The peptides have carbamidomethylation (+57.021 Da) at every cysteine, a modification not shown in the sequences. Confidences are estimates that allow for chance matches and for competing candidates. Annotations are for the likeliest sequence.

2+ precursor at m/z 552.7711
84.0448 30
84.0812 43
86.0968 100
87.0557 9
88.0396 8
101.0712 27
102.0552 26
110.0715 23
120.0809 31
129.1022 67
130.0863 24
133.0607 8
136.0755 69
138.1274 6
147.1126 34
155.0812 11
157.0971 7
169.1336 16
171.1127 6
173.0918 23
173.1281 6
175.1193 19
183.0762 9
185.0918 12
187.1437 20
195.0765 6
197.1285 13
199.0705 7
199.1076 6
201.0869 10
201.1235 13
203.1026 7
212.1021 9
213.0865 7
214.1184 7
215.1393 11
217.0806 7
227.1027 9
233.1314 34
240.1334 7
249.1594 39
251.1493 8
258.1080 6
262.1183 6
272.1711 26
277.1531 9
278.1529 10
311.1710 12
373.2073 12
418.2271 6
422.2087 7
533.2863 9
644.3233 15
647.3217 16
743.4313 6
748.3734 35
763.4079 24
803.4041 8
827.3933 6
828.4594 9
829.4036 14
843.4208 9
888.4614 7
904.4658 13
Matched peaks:
  175.1193 y(1) +R
  272.1711 y(2) +P
  533.2863 y(4) +FN
  647.3217 y(5) +N
  748.3734 y(6) +T
  904.4658 y(8) +GV
  201.0869 b(2) +EA
  258.1080 b(3) +G
  183.0762 b(2)-H2O
  102.0552 a(1)
  173.0918 a(2)
  84.0448 immonium E-H2O
  87.0557 immonium N
  120.0809 immonium F
Sequences that fit:
1) EAGVTNFNPR	probable
Chemical formula: C47H73N15O16
Theoretical neutral mass: 1103.5360 Da
Error: -7.5 ppm
Explained intensity: 24%
Backbone bonds with an ion: 7 of 9
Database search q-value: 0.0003
Organism: Danio rerio
Neutral mass: 1103.528 Da
Order taken from the database: E1-A2, F7-N8

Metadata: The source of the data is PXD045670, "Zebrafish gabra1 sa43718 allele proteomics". Sample organism: Danio rerio. Sample details: material: whole brain homogenate. Proteolysis was carried out with trypsin. The instrument used was Q Exactive.